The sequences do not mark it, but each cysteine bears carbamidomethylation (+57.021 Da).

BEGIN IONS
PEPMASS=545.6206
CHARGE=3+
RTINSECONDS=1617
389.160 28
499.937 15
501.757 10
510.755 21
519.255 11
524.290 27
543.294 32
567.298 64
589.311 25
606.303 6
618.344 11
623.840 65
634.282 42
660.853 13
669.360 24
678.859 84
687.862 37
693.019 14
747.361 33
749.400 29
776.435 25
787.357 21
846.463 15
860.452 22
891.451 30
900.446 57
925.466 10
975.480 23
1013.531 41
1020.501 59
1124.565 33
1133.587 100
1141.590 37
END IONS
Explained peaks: 1133.587 -> y10, 678.859 -> y12-H2O²⁺, 623.840 -> y11²⁺, 567.298 -> y10²⁺, 1020.501 -> y9, 891.451 -> y8, 524.290 -> precursor-CH4SO³⁺, 776.435 -> y7, 510.755 -> y9²⁺
Rank 1: M(ox)LQILEDGRLTDSK
Assignment confidence: 90%
Mods: oxidation on M1 | Molecular formula: C68H119N19O25S | Precursor error: +3.3 ppm | Intensity explained: 45% | Backbone bonds with an ion: 5 of 13 | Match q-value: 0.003 | Precursor neutral mass: 1633.840 Da | Termini: one end was not made by the enzyme | Residues the ladder does not order: M1-Q3, G8-K14

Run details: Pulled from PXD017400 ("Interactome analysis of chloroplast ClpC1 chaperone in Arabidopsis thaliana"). The sample comes from Arabidopsis thaliana. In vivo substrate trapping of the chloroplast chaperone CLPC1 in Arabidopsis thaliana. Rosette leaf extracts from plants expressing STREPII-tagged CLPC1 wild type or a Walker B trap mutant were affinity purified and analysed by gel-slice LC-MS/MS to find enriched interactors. Sample details: material: rosette leaf, StrepTactin affinity eluate. Digest: trypsin. The measurements were made on Q Exactive.